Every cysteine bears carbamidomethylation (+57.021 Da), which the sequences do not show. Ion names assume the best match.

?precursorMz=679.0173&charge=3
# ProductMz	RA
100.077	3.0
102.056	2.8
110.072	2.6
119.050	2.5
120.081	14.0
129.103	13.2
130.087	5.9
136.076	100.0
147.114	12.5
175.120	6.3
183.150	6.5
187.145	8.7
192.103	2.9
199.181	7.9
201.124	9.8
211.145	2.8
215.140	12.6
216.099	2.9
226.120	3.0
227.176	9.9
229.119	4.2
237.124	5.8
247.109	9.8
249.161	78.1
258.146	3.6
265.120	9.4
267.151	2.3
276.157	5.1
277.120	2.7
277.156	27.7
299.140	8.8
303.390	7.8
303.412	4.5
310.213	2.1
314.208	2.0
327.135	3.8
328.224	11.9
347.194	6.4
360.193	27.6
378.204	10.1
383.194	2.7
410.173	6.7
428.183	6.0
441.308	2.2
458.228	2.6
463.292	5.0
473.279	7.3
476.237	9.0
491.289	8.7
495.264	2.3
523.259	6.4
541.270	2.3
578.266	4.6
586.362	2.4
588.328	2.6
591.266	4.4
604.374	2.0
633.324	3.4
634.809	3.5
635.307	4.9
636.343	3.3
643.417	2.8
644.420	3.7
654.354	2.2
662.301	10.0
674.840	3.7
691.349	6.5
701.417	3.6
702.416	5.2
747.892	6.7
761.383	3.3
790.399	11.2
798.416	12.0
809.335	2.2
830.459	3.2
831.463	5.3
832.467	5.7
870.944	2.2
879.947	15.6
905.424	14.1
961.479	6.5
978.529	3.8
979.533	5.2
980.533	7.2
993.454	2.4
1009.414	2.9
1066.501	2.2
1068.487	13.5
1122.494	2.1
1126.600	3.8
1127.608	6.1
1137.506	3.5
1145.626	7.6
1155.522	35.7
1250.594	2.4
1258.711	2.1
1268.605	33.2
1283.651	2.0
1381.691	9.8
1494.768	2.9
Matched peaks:
147.114 → y1 +K
276.157 → y2 +E
347.194 → y3 +A
476.237 → y4 +E
591.266 → y5 +D
662.301 → y6 +A
790.399 → y7 +K
905.424 → y8 +D
1068.487 → y9 +Y
1155.522 → y10 +S
578.266 → y10^2
1268.605 → y11 +L
634.809 → y11^2
1381.691 → y12 +L
691.349 → y12^2
1494.768 → y13 +L
747.892 → y13^2
798.416 → y14^2 +T
879.947 → y15^2 +Y
961.479 → y16^2 +Y
277.156 → b2 +IY
541.270 → b4 +YT
654.354 → b5 +L
129.103 → y1-18
130.087 → y1-17
258.146 → y2-18
458.228 → y4-18
1137.506 → y10-18
1250.594 → y11-18
870.944 → y15-18^2
523.259 → b4-18
636.343 → b5-18
249.161 → a2
187.145 → int(TL-28)
199.181 → int(LL-28)
201.124 → int(LS)
215.140 → int(TL)
227.176 → int(LL)
237.124 → int(YT-28)
247.109 → int(YT-18)
265.120 → int(YT)
299.140 → int(YY-28)
310.213 → int(TLL-18)
314.208 → int(LLS)
327.135 → int(YY)
328.224 → int(TLL)
360.193 → int(YTL-18)
378.204 → int(YTL)
410.173 → int(YYT-18)
428.183 → int(YYT)
441.308 → int(TLLL)
491.289 → int(YTLL)
102.056 → immonium E
136.076 → immonium Y
635.307 → y11^2 isotope
Assignment: IYYTLLLSYDKADEAEK
Confidence in the match: secure, 99%
Modifications: none
Share of listed intensity explained: 78%
Bonds covered: 16 of 16
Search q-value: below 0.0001
Source protein: Leucine-rich PPR motif-containing protein, mitochondrial (bsf, Q9VJ86)
Species: Drosophila melanogaster
Order taken from the database: none

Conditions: Biological source: Drosophila melanogaster. The proteins were cleaved with trypsin. The method of fragmentation was HCD.